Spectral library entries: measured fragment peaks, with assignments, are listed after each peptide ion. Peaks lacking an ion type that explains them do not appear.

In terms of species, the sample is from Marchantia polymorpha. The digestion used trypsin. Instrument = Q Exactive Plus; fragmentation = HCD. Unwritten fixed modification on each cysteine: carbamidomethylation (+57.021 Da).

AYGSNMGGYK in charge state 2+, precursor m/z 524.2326
129.102=46 [y1-18]
130.086=23 [y1-17]
136.076=100 [imm(Y)]
147.113=48 [y1]
207.112=92 [a2]
235.108=25 [b2]
310.176=11 [y2]
367.198=8 [y3]
424.218=9 [y4]
756.335=7 [y7]
813.353=62 [y8]
Assignment confidence: 0.99

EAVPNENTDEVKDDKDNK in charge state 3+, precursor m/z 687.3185
102.055=3 [a1]
129.102=21 [y1-18]
147.112=5 [y1]
173.092=28 [a2]
183.076=21 [b2-18]
184.107=4 [internal PN-28]
201.086=93 [b2]
212.102=16 [internal PN]
244.091=4 [internal NE]
244.129=4 [y2-17]
261.155=28 [y2]
282.144=7 [b3-18]
300.154=10 [b3]
341.144=12 [internal PNE]
376.182=7 [y3]
431.715=3 [y7(2+)]
455.187=4 [internal PNEN]
481.247=4 [y8(2+)]
504.274=10 [y4]
545.773=3 [y9(2+)]
587.600=61 [y15(3+)]
619.303=7 [y5]
620.622=3 [y16(3+)]
671.258=7 [internal PNENTD]
710.823=7 [y12(2+)]
734.332=9 [y6]
766.347=3 [y13-18(2+)]
766.842=3 [y13-17(2+)]
775.348=10 [y13(2+)]
823.363=5 [y14-18(2+)]
823.858=9 [y14-17(2+)]
832.370=22 [y14(2+)]
862.422=10 [y7]
871.892=14 [y15-18(2+)]
872.387=29 [y15-17(2+)]
880.898=100 [y15(2+)]
930.431=5 [y16(2+)]
961.486=5 [y8]
1090.522=6 [y9]
1205.555=4 [y10]
1306.597=4 [y11]
Assignment confidence: 0.99

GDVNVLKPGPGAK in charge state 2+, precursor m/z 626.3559
129.102=34 [y1-18]
130.086=20 [y1-17]
147.113=27 [y1]
272.124=21 [b3]
369.142=8 [b4-17]
386.165=27 [b4]
457.241=11 [a5]
468.207=14 [b5-17]
485.235=20 [b5]
490.797=28 [y10(2+)]
526.297=100 [y6]
540.330=16 [y11(2+)]
654.394=33 [y7]
767.477=75 [y8]
866.544=20 [y9]
Assignment confidence: 0.98

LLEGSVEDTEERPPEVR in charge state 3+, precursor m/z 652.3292
102.055=4 [imm(E)]
175.119=10 [y1]
187.107=4 [internal SV]
199.180=57 [a2]
215.138=9 [internal LE-28]
227.175=25 [b2]
243.134=4 [internal LE]
274.186=17 [y2]
441.741=5 [y7(2+)]
556.787=17 [y9(2+)]
597.338=7 [y5]
614.297=13 [y10(2+)]
669.816=2 [y11-18(2+)]
678.822=16 [y11(2+)]
728.355=9 [b13(2+)]
771.872=9 [y13(2+)]
791.869=3 [y14-17(2+)]
800.382=57 [y14(2+)]
855.900=20 [y15-18(2+)]
864.903=100 [y15(2+)]
921.447=18 [y16(2+)]
Assignment confidence: 0.99